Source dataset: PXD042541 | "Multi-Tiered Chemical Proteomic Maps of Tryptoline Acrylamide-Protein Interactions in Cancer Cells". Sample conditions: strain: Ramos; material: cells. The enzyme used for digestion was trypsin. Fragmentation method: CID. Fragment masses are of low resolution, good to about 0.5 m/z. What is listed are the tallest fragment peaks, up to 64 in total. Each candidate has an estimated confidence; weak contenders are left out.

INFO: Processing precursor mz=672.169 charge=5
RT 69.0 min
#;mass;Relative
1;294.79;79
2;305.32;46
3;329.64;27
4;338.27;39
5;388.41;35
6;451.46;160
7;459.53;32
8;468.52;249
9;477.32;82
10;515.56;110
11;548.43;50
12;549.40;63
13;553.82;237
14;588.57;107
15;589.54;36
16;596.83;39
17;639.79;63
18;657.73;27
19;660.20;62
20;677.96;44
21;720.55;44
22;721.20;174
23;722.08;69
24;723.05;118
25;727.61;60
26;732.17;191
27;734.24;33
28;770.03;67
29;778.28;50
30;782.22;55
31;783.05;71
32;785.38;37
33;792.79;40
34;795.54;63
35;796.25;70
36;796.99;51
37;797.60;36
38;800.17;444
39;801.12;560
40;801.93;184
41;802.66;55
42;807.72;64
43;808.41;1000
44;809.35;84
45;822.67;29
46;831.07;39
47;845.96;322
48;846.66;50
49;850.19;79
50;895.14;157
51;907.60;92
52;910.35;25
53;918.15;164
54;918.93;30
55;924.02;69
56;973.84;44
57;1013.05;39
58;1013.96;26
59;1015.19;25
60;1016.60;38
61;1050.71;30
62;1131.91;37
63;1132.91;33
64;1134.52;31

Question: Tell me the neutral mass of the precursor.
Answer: The expression (m/z − 1.00728) × 5 evaluates to 3355.809 Da.

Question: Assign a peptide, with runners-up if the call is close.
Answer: (tmtpro)-GDSK(tmtpro)K(tmtpro)DDEENYLDLFSHK(tmtpro)
Confidence: 99%

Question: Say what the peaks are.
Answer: 451.46 y1; 468.52 y5(2+); 477.32 b2; 588.57 y2; 589.54 y2 M+1; 721.20 y9(2+); 732.17 b11(3+); 808.41 b13(3+); 822.67 y4; 845.96 b14(3+); 850.19 y11(2+); 907.60 y12(2+); 1050.71 y6

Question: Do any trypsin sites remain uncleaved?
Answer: Missed after K4 and K5; count 2.

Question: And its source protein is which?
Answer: KH domain-containing, RNA-binding, signal transduction-associated protein 1 (KHDRBS1, Q07666), residues 135 to 152.

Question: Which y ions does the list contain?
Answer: y1, y2, y4, y5, y6, y9, y11 and y12.